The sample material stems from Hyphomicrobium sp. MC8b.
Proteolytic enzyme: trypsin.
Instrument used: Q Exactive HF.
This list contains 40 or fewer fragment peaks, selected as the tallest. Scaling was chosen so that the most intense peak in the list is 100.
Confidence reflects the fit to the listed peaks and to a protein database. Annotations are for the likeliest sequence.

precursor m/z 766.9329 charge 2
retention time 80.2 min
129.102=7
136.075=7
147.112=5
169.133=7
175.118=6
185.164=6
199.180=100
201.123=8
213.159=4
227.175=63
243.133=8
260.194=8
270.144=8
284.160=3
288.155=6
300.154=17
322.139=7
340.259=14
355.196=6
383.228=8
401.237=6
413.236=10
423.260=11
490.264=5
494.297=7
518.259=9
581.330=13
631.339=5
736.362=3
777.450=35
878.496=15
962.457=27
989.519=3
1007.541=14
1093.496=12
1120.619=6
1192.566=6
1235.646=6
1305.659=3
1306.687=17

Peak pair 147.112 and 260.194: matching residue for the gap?
The observed gap, 113.082, agrees with the residue mass of leucine or isoleucine (L/I), 113.084.

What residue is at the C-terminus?
Lysine (K).

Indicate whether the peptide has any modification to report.
The answer is no.

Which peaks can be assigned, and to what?
  129.102 y1-H2O
  136.075 immonium Y
  147.112 y1
  199.180 a2
  227.175 b2
  243.133 internal LE
  260.194 y2
  284.160 internal PVS
  300.154 internal IAD
  322.139 internal SAY
  355.196 internal PVSA
  413.236 b4
  423.260 y3
  494.297 y4
  518.259 internal PVSAY
  581.330 y5
  777.450 y7
  878.496 y8
  989.519 y9-H2O
  1007.541 y9
  1120.619 y10
  1235.646 y11
  1306.687 y12

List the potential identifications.
LIADLETPVSAYLK (99%)
Probable second peptide in the scan: LILVMPETMSIER (2+), giving y1 175.118, b3 340.259, y6 736.362, y8 962.457, y9 1093.496, y10 1192.566, y11 1305.659